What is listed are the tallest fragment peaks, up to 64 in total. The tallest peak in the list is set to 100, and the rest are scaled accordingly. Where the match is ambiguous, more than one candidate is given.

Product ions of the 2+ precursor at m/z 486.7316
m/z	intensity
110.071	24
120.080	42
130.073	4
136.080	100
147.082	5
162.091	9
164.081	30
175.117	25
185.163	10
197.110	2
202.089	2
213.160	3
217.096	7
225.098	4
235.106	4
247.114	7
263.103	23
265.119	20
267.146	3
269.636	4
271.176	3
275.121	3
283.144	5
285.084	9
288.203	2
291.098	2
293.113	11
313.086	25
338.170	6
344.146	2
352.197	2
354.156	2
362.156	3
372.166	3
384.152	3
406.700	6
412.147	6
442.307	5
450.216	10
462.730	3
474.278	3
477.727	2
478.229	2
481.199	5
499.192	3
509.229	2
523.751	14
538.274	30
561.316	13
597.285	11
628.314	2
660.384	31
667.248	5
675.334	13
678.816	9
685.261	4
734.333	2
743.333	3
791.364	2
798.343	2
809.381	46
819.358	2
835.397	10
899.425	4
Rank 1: [Delta:H(2)C(2)]-HC[Methylthio]VSWIR (prob. 85%); another sequence or form (prob. 15%)
PTMs: an acetaldehyde adduct on the N-terminus and methylthio (MMTS) blocking on C2
Calculated mass: 971.4470 Da
Precursor error: +1.7 ppm
Explained intensity: 32%
Cleavages seen: 6 of 6
Observed mass: 971.449 Da
Fragment ions: 110.07 imm H, 164.08 b1, 175.12 y1, 271.18 y2-17, 285.08 a2, 288.20 y2, 384.15 a3, 412.15 b3, 474.28 y3, 477.73 prec-18^2, 478.23 prec-18^2 iso1, 561.32 y4, 660.38 y5, 667.25 b5-18, 685.26 b5, 791.36 y6-18, 798.34 b6, 809.38 y6

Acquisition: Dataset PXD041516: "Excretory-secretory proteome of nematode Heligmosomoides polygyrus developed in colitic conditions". Sample source (organism): Heligmosomoides polygyrus bakeri. Recorded for this sample: material: excretory-secretory products; time: L4 stage (6 days post infection). Cleavage enzyme: trypsin. Analysis was carried out on LTQ Orbitrap Elite.